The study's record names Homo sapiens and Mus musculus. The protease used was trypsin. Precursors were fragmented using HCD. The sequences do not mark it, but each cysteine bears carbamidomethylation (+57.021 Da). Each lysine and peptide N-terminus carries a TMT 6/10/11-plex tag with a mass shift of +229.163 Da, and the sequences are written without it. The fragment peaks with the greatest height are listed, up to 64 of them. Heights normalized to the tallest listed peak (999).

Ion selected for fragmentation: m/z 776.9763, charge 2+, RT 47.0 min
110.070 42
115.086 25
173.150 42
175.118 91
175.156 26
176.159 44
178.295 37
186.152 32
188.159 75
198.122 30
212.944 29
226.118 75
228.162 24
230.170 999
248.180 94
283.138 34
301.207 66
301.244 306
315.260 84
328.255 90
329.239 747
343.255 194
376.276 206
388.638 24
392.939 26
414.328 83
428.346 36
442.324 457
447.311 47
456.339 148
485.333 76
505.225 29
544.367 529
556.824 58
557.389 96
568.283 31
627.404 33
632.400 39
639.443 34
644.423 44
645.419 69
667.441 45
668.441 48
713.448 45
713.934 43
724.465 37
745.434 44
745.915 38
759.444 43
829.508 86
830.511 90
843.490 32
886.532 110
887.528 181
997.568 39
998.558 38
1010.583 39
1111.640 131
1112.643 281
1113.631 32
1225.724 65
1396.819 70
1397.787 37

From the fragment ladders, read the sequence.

The 2+ precursor ion, m/z 776.9763, has neutral mass 1551.938 Da.

y fragments, read from the C-terminus, starting with one water and one proton (19.018):
y1 376.276: +357.258 = K(+229.16)
y2 447.311: +71.035 = A
y3 544.367: +97.056 = P
y4 645.419: +101.052 = T
y6 829.508: +184.089 = a mass that would fit P + S
y7 886.532: +57.024 = G
y9 1111.640: +225.108 = a mass that would fit P + Q
The gap from the last y ion to the whole peptide (MH+) is 441.31, which corresponds to a mass that would fit L/I + V, after taking off the terminal +229.16

b ions, from the N-terminus, starting at a proton (1.007):
b1 329.239: +328.232 = V with the terminal +229.16
b2 442.324: +113.085 = L/I
b4 667.441: +225.117 = a mass that would fit P + Q
b5 724.465: +57.024 = G

So far the sequence reads VL<gap 225.117>G<gap 184.089>TPAK, with masses in place of the unread parts. Leu and Ile weigh the same, so both are written L.

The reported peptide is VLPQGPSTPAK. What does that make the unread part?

PQ accounts for the 225.117 gap (calc. 225.111).
PS accounts for the 184.089 gap (calc. 184.085).
Peptide mass: 1551.939 Da (calculated).

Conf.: 99%
Peak identities:
mz,ion
376.276,y1 +K
447.311,y2 +A
544.367,y3 +P
645.419,y4 +T
829.508,y6 +PS
886.532,y7 +G
1111.640,y9 +PQ
329.239,b1 +V
442.324,b2 +L
667.441,b4 +PQ
724.465,b5 +G
627.404,y4-18
997.568,y8-17
301.244,a1
414.328,a2
639.443,a4
830.511,y6+i